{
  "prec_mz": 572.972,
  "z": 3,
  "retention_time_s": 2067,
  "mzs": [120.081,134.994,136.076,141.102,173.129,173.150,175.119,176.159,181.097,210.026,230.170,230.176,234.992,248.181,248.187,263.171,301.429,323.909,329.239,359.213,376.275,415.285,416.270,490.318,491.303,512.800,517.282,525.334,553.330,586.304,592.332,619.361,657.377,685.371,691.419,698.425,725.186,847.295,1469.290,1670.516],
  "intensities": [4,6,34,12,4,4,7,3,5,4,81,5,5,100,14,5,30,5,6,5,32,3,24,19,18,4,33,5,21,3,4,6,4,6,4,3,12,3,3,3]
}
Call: [+229.1629]-VSHMGEDLENK[+229.1629]
Confidence: very strong, 99%
Elemental formula: C67[13C]8H123N17[15N]2O24S
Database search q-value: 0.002
Protein's organism: Mus musculus
Measured neutral mass: 1715.894 Da
Order taken from the database: M4-L8
Peak identities: 230.170 = tag ion, 329.239 = b1, 376.275 = y1, 416.270 = b2, 490.318 = y2, 525.334 = a3, 553.330 = b3, 619.361 = y3

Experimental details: Source species: Mus musculus. Sample conditions: run type: fraction series; material: hippocampus; time: 12 months of age; extract: RIPA-insoluble fraction (8 M urea, 2% SDS); tmt mix: wild type and N40K transgenic; fraction: 34. The digesting enzyme was trypsin. The instrument in this experiment was Q Exactive HF; ions were fragmented by HCD.